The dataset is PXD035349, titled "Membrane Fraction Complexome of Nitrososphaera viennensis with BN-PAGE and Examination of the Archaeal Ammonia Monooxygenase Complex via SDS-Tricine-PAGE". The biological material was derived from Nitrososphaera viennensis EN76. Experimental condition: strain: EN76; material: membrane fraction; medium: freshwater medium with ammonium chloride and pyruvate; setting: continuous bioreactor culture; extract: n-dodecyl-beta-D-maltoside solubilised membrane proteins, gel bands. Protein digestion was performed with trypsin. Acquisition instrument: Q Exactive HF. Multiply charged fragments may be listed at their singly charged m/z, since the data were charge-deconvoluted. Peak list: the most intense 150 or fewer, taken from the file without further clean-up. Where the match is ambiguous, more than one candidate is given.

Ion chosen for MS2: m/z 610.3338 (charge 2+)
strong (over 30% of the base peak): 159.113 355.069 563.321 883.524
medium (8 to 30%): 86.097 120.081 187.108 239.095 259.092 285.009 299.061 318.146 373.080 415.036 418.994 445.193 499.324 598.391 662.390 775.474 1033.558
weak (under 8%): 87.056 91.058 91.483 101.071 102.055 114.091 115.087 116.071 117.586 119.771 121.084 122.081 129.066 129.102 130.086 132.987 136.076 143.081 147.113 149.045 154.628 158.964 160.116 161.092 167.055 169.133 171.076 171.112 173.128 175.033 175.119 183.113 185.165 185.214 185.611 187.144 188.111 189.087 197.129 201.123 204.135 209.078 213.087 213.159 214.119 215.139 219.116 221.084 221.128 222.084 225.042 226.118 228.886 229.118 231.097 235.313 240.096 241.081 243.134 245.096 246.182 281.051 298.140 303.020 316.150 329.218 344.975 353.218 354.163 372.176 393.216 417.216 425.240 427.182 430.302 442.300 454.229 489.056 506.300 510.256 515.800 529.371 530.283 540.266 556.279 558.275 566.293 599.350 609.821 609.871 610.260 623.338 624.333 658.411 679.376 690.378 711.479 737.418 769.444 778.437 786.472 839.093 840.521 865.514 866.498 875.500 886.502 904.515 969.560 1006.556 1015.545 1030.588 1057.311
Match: SVEELVGLM(ox)VK
Chance of being right: 99%
Modified residues: oxidation on M9
Molecular formula: C53H94N12O18S
Theoretical neutral mass: 1218.6530 Da
Precursor mass error: +0.1 ppm
Backbone bonds with an ion: 9 of 10
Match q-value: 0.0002
From protein: Copper resistance protein CopD (NVIE_013130, A0A060HJ45)
Measured neutral mass: 1218.653 Da
Stretches of unproven order: S1-V2
Peak annotations: 147.113 (y1), 246.182 (y2), 393.216 (y3), 506.300 (y4), 563.321 (y5), 662.390 (y6), 775.474 (y7), 904.515 (y8), 1033.558 (y9), 187.108 (b2), 316.150 (b3), 445.193 (b4), 558.275 (b5), 129.102 (y1-H2O), 130.086 (y1-NH3), 329.218 (y3-CH4SO), 442.300 (y4-CH4SO), 499.324 (y5-CH4SO), 598.391 (y6-CH4SO), 711.479 (y7-CH4SO), 840.521 (y8-CH4SO), 886.502 (y8-H2O), 969.560 (y9-CH4SO), 1015.545 (y9-H2O), 298.140 (b3-H2O), 427.182 (b4-H2O), 540.266 (b5-H2O), 159.113 (a2), 530.283 (a5), 318.146 (int. GLM(ox)), 354.163 (int. EEL-H2O), 372.176 (int. EEL), 417.216 (int. VGLM(ox)), 86.097 (immonium L/I), 102.055 (immonium E), 160.116 (a2 M+1), 188.111 (b2 M+1)